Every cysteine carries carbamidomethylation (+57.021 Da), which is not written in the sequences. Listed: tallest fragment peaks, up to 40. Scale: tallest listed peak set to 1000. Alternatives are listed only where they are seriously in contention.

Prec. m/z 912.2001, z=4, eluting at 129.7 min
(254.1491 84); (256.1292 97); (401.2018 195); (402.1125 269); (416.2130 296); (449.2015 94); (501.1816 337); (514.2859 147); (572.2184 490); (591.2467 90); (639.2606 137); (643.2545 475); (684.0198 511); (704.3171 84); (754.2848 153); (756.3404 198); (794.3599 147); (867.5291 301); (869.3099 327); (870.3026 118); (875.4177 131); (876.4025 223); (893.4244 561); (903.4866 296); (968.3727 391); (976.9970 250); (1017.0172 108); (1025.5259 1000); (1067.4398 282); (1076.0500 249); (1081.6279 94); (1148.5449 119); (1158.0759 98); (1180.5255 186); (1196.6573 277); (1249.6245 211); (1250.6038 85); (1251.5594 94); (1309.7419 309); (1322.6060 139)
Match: QQHDVWVPASPSYTPPGAVIAGHDSDRTPIYAGR [60%]
Peak assignments:
(254.1491 84) ?; (256.1292 97) PAS internal; (401.2018 195) ?; (402.1125 269) ?; (416.2130 296) ?; (449.2015 94) PSYT internal; (501.1816 337) ?; (514.2859 147) ?; (572.2184 490) ?; (591.2467 90) b5-NH3; (639.2606 137) ?; (643.2545 475) ?; (684.0198 511) y20+++; (704.3171 84) ?; (754.2848 153) ?; (756.3404 198) ?; (794.3599 147) b6; (867.5291 301) ?; (869.3099 327) ?; (870.3026 118) ?; (875.4177 131) b7-H2O; (876.4025 223) b7-NH3; (893.4244 561) b7; (903.4866 296) ?; (968.3727 391) ?; (976.9970 250) y19++; (1017.0172 108) y20-NH3++; (1025.5259 1000) y20++; (1067.4398 282) ?; (1076.0500 249) y21++; (1081.6279 94) ?; (1148.5449 119) b10; (1158.0759 98) ?; (1180.5255 186) ?; (1196.6573 277) ?; (1249.6245 211) y24++; (1250.6038 85) y11; (1251.5594 94) ?; (1309.7419 309) ?; (1322.6060 139) ?

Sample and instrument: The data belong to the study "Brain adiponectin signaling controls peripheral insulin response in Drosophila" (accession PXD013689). Sample origin: Drosophila melanogaster. Co-immunoprecipitation mass spectrometry was used to find endogenous interactors of the Drosophila adiponectin receptor (AdipoR). Myc-tagged AdipoR was pulled down with anti-Myc beads from larvae that express it ubiquitously. Wild-type larvae and larvae expressing an unrelated Myc-tagged seven-pass membrane protein (Smo-myc) served as negative controls, and co-expression with human adiponectin served as a positive control, each in triplicate. Anti-Myc µMACS immunoprecipitation from whole larval lysate, SDS elution, trypsin digestion, nanoLC-MS/MS on EASY-nLC 1000 with Q Exactive Plus; Mascot/Proline identification, spectral-count quantification with an edgeR negative-binomial test. Recorded for this sample: material: whole larvae lysate; extract: anti-Myc immunoprecipitation. Protein cleavage by trypsin.